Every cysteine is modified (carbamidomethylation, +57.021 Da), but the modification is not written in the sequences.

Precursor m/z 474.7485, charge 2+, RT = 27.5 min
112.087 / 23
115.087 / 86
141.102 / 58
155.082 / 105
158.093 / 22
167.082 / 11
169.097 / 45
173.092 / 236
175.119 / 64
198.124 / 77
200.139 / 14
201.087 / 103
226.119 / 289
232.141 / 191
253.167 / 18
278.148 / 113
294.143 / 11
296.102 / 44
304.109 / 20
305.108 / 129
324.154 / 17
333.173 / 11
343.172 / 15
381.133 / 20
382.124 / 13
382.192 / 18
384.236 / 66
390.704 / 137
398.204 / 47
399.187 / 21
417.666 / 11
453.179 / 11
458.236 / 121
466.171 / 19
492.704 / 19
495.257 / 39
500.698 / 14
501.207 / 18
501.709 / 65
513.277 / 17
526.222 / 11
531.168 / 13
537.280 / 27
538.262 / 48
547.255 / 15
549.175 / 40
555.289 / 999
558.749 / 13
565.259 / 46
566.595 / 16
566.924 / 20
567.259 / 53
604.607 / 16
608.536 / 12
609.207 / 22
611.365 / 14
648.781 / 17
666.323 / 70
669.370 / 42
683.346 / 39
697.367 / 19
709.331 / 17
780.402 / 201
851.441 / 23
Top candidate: PAPQPPEGR, probability 0.99
Modifications: none | Theoretical neutral mass: 947.4825 Da | Precursor mass error: -0.0 ppm | Neutral mass: 947.482 Da
Fragment annotation:
y5	555.289
internal PQ	226.119
y7	780.402
y2	232.141
y7^2	390.704
y4	458.236
y5^2	278.148
internal PQ-CO	198.124
y6-NH3	666.323
y1	175.119
a2	141.102
y5-NH3	538.262
b2	169.097
y6	683.346
y5-H2O	537.280
Imm-R-NH3	112.087
y8	851.441
y1-NH3	158.093
y7-NH3^2	382.192
internal PPE	324.154
y3-H2O	343.172
y6-H2O^2	333.173

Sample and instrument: The specimen is from Homo sapiens. Ions fragmented via HCD.